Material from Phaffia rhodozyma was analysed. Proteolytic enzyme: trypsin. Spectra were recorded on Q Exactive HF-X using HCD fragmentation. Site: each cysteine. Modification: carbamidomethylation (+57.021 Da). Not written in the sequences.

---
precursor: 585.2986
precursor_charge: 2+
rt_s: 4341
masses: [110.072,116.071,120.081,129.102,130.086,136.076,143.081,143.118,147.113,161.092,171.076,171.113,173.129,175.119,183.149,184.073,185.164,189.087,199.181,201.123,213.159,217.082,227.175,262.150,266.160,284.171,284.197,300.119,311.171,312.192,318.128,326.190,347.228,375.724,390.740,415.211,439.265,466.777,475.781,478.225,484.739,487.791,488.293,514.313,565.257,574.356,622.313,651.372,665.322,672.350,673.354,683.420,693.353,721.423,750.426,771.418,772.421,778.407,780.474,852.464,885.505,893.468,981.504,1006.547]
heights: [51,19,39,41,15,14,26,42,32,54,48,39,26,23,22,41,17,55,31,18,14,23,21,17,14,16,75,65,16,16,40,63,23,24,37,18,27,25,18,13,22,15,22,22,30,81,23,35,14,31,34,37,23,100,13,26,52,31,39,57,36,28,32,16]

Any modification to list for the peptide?
No reportable modification.

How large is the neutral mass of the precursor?
Result 1168.583 Da; calc: (m/z − 1.00728) × 2.

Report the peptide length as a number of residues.
Peptide length = 11 residues.

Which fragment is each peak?
| m/z | ion |
|---|---|
| 147.113 | y1 |
| 347.228 | y3 |
| 574.356 | y6 |
| 721.423 | y7 |
| 852.464 | y8 |
| 981.504 | y9 |
| 189.087 | b2 |
| 318.128 | b3 |
| 129.102 | y1-H2O |
| 130.086 | y1-NH3 |
| 171.076 | b2-H2O |
| 300.119 | b3-H2O |
| 161.092 | a2 |
| 120.081 | immonium F |

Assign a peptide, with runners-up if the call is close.
1. TSEMFGGLTVK	99%
Likely co-fragmented peptide: RPFLHVLSLATSTSAR, charge 3, m/z 586.00; its peaks: y1 175.119, b4 514.313, y6 622.313, b5 651.372, y7 693.353, y9 893.468, y10 1006.547